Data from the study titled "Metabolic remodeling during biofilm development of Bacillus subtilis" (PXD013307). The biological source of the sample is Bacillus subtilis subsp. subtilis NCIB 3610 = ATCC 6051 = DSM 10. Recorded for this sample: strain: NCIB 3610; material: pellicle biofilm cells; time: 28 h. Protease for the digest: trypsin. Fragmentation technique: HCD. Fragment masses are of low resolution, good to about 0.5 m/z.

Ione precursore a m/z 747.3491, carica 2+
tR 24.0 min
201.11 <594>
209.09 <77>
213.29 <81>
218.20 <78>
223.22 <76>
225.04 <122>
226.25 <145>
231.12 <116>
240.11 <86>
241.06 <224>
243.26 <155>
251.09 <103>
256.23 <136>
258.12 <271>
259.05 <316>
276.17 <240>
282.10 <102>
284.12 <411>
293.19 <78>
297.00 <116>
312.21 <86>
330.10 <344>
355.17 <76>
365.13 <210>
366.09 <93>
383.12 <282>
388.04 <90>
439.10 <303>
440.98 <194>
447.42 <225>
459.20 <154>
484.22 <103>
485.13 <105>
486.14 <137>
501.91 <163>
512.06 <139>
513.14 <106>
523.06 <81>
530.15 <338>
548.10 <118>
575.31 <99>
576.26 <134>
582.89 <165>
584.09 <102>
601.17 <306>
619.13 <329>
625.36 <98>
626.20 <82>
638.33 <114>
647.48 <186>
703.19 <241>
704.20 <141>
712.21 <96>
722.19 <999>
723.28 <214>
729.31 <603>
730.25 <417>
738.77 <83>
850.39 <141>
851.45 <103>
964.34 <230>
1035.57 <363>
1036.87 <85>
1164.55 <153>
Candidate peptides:
1) AEEEANKPWYEK (99%)
Mods: none
Elemental formula: C67H96N16O23
Protein match: Toxin YwqJ (ywqJ, P96722)
Organism: Bacillus subtilis
Order taken from the database: A1-E2, E11-K12
Labelled peaks:
201.11 <594> = b2
209.09 <77> = ?
213.29 <81> = ?
218.20 <78> = ?
223.22 <76> = ?
225.04 <122> = ?
226.25 <145> = ?
231.12 <116> = ?
240.11 <86> = ?
241.06 <224> = ?
243.26 <155> = ?
251.09 <103> = ?
256.23 <136> = ?
258.12 <271> = y2-H2O
259.05 <316> = y2-NH3
276.17 <240> = y2
282.10 <102> = ?
284.12 <411> = ?
293.19 <78> = ?
297.00 <116> = ?
312.21 <86> = b3-H2O
330.10 <344> = b3
355.17 <76> = ?
365.13 <210> = ?
366.09 <93> = ?
383.12 <282> = ?
388.04 <90> = ?
439.10 <303> = y3
440.98 <194> = b4-H2O
447.42 <225> = ?
459.20 <154> = b4
484.22 <103> = ?
485.13 <105> = ?
486.14 <137> = ?
501.91 <163> = ?
512.06 <139> = b5-H2O
513.14 <106> = ?
523.06 <81> = ?
530.15 <338> = b5
548.10 <118> = ?
575.31 <99> = ?
576.26 <134> = ?
582.89 <165> = y9++
584.09 <102> = ?
601.17 <306> = ?
619.13 <329> = ?
625.36 <98> = y4
626.20 <82> = ?
638.33 <114> = ?
647.48 <186> = y10++
703.19 <241> = ?
704.20 <141> = ?
712.21 <96> = ?
722.19 <999> = y5
723.28 <214> = y5 iso1
729.31 <603> = ?
730.25 <417> = ?
738.77 <83> = ?
850.39 <141> = y6
851.45 <103> = ?
964.34 <230> = y7
1035.57 <363> = y8
1036.87 <85> = ?
1164.55 <153> = y9